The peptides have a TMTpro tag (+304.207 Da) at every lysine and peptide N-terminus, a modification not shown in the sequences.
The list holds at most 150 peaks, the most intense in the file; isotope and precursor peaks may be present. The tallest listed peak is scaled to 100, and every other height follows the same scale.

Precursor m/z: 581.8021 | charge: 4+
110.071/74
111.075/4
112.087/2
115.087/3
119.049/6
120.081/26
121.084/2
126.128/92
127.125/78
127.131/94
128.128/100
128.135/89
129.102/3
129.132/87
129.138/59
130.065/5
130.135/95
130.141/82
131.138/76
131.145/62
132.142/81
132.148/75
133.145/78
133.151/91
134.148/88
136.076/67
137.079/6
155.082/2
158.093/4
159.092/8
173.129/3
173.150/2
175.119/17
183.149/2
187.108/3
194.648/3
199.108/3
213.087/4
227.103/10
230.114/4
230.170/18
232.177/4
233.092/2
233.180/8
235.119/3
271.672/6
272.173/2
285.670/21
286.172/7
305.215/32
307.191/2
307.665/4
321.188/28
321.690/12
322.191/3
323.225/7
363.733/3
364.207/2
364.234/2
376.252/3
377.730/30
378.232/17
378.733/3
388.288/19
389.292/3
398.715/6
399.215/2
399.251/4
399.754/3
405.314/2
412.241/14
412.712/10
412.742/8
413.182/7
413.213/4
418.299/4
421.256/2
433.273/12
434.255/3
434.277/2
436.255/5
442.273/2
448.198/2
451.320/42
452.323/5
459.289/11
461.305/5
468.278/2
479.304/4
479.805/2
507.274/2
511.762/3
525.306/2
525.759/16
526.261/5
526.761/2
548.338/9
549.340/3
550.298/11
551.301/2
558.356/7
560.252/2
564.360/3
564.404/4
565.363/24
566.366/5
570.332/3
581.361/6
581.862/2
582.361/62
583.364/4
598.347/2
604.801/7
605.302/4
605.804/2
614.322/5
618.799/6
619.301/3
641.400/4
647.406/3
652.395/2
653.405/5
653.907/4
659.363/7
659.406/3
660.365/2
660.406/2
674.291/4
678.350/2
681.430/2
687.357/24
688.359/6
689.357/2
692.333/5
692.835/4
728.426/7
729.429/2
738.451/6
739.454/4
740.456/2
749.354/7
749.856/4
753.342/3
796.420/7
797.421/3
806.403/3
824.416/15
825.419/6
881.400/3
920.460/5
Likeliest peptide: MNHHPEWFNVYNK
Est. probability: 0.99
Competing matches: n/a
Modifications: only the fixed ones
Calculated mass: 2323.1817 Da
Error: -1.0 ppm
Intensity explained: 78%
Bonds covered: 11 of 12
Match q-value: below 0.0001
Neutral mass: 2323.179 Da
Order not fixed by the main ion series: P5-E6
Assignments: 451.32 = y1 | 565.36 = y2 | 728.43 = y3 | 436.26 = b1 | 550.30 = b2 | 687.36 = b3 | 824.42 = b4 | 412.71 = b4^2 | 525.76 = b6^2 | 618.80 = b7^2 | 692.33 = b8^2 | 749.35 = b9^2 | 548.34 = y2-17 | 806.40 = b4-18 | 659.36 = a3 | 796.42 = a4 | 199.11 = internal PE-28 | 227.10 = internal PE | 235.12 = internal HP | 413.18 = internal PEW | 448.20 = internal WFN | 560.25 = internal PEWF | 674.29 = internal PEWFN | 110.07 = imm(H) | 120.08 = imm(F) | 136.08 = imm(Y) | 159.09 = imm(W) | 305.22 = whole tag | 126.13 = reporter | 127.13 = reporter | 127.13 = reporter | 128.13 = reporter | 128.14 = reporter | 129.13 = reporter | 129.14 = reporter | 130.14 = reporter | 130.14 = reporter | 131.14 = reporter | 131.15 = reporter | 132.14 = reporter | 132.15 = reporter | 133.15 = reporter | 133.15 = reporter | 134.15 = reporter | 111.08 = imm(H)+i | 121.08 = imm(F)+i | 137.08 = imm(Y)+i | 413.21 = b4^2+i | 452.32 = y1+i | 526.26 = b6^2+i | 526.76 = b6^2+2i | 549.34 = y2-17+i | 551.30 = b2+i | 566.37 = y2+i | 619.30 = b7^2+i | 660.37 = a3+i | 688.36 = b3+i | 689.36 = b3+2i | 692.84 = b8^2+i | 729.43 = y3+i | 749.86 = b9^2+i | 797.42 = a4+i | 825.42 = b4+i

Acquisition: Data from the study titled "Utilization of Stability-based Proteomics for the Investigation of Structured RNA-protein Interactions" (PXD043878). The sample under study is from Homo sapiens. Recorded for this sample: strain: LNCaP; material: nuclear lysate. Peptides were produced with trypsin as the protease. Fragmentation was carried out by HCD, with Orbitrap Exploris 480 as the instrument.